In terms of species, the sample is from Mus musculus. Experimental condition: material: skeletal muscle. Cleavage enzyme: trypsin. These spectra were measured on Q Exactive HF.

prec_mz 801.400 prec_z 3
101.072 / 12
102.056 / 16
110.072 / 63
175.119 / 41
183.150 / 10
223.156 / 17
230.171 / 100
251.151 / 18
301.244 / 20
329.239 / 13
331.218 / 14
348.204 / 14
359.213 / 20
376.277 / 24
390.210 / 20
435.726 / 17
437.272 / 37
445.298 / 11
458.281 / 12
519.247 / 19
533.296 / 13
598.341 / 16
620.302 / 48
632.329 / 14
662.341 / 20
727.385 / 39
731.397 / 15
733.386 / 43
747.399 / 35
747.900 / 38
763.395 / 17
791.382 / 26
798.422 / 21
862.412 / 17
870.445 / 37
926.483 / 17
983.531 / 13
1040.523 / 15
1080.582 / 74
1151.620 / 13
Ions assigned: {"y1 +R": 175.119, "y3 +SQ": 390.210, "y5 +TE": 620.302, "y6 +I": 733.386, "y7 +H": 870.445, "y7++": 435.726, "y8 +L": 983.531, "y9 +P": 1080.582, "y10 +A": 1151.620, "b1 +(tmt)-V": 329.239, "b3 +GM(ox)": 533.296, "b4 +E": 662.341, "b5 +E": 791.382, "b6 +A": 862.412, "b4-CH4SO": 598.341, "b5-CH4SO": 727.385, "b6-CH4SO": 798.422, "b7-CH4SO": 926.483, "b8-CH4SO": 1040.523, "a1": 301.244, "int LH-CO": 223.156, "int LH": 251.151, "int PLH": 348.204, "immonium Q": 101.072, "immonium E": 102.056, "immonium H": 110.072, "whole tag": 230.171}
Putative peptide: (tmt)-VGM(ox)EEAQNM(ox)APLHITESQR
Match confidence: 99%
PTMs: a TMT 6/10/11-plex tag on the N-terminus, oxidation on M3 and oxidation on M9; Monoisotopic mass: 2401.1569 Da; Backbone bonds with an ion: 13 of 18; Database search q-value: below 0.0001; Order not shown by the fragments: G2-M3, Q7-M9, T15-E16, S17-Q18